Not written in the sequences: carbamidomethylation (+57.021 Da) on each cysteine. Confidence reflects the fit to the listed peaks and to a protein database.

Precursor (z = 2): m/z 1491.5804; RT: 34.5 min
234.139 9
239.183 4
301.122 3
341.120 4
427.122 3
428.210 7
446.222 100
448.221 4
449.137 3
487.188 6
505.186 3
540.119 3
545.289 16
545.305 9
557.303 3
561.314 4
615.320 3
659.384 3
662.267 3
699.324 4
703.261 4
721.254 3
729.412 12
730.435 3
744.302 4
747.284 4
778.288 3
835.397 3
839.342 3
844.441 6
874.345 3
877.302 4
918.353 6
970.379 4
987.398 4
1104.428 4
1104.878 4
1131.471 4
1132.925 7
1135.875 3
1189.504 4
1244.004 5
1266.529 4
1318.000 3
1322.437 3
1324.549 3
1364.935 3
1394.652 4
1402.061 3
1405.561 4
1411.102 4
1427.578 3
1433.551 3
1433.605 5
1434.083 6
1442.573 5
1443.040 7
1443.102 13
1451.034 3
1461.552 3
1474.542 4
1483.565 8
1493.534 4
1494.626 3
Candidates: {"DTM[+15.9949]DLESSSS[+79.9663]EEEKEDDDDALVPDSK": "speculative", "DTM[+15.9949]DLESS[+79.9663]SSEEEKEDDDDALVPDSK": "speculative", "DTM[+15.9949]DLES[+79.9663]SSSEEEKEDDDDALVPDSK": "speculative", "DTM[+15.9949]DLESSS[+79.9663]SEEEKEDDDDALVPDSK": "speculative"}
Localization is not certain.
Assigned peaks for the first candidate:
  446.22 y4
  545.29 y5
  729.41 y7
  428.21 y4-18
  844.44 y8
  1434.08 y25^2
  1442.57 precursor-98^2
  1244.00 y22-17^2
  1189.50 y11
  703.26 b6-18
  744.30 b7-64
  721.25 b6
  1402.06 y25-64^2

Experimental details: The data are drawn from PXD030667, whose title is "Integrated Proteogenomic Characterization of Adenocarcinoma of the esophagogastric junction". Sample origin: Homo sapiens. Tissue ground in liquid nitrogen, Triton X-100 lysis, TCA precipitation, trypsin digestion; IMAC phosphopeptide enrichment for phosphoproteome; nanoElute nanoLC on 25 cm C18 column, timsTOF Pro in PASEF mode. Enzyme: trypsin.